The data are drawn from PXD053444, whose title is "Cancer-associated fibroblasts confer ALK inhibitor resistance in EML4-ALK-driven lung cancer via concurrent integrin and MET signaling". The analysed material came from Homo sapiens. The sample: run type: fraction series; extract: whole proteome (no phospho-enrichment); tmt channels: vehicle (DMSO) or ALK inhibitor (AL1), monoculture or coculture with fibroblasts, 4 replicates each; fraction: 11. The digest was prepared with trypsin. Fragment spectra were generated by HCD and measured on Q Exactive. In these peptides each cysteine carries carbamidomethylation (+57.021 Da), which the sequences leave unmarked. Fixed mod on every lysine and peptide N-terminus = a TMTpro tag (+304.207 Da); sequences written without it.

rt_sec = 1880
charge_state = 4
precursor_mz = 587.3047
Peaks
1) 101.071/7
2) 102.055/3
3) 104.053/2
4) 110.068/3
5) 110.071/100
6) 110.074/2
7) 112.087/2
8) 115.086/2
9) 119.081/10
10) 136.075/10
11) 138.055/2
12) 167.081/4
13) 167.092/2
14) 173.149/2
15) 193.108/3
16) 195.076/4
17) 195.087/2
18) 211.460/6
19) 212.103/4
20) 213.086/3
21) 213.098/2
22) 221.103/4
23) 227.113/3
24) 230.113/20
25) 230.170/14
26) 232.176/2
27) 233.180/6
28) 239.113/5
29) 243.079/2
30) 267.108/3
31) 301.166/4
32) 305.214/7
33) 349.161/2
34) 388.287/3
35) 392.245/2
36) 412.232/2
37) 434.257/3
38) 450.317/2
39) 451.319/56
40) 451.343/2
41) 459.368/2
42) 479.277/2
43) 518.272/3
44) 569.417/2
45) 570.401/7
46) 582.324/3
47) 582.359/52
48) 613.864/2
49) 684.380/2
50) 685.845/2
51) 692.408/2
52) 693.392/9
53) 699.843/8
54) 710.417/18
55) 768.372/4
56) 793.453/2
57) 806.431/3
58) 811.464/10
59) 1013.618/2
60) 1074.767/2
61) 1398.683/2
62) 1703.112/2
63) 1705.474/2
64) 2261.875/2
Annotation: 451.319: y1 | 582.359: y2 | 710.417: y3 | 811.464: y4 | 392.245: b1 | 479.277: b2 | 412.232: b5^2+ | 518.272: b7^2+ | 1398.683: b10 | 699.843: b10^2+ | 768.372: b11^2+ | 692.408: y3-18 | 693.392: y3-17 | 793.453: y4-18 | 806.431: b5-17 | 212.103: internal-TQ-18 | 213.086: internal-PD | 221.103: internal-HT-18 | 230.113: internal-TQ | 239.113: internal-HT | 267.108: internal-EH | 101.071: Imm-Q | 102.055: Imm-E | 104.053: Imm-M | 110.071: Imm-H | 112.087: Imm-R-17 | 136.075: Imm-Y | 305.214: tag ion
Suggested sequence: SSTSRPDAYEHTQMK 99%
Precursor mass error: -1.4 ppm
Cleavages seen: 9 of 14
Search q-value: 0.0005
Protein: B-cell receptor-associated protein 29 (BCAP29, Q9UHQ4)
Position in protein: 82-96
Stretches of unproven order: T3-R5, P6-D7, A8-E10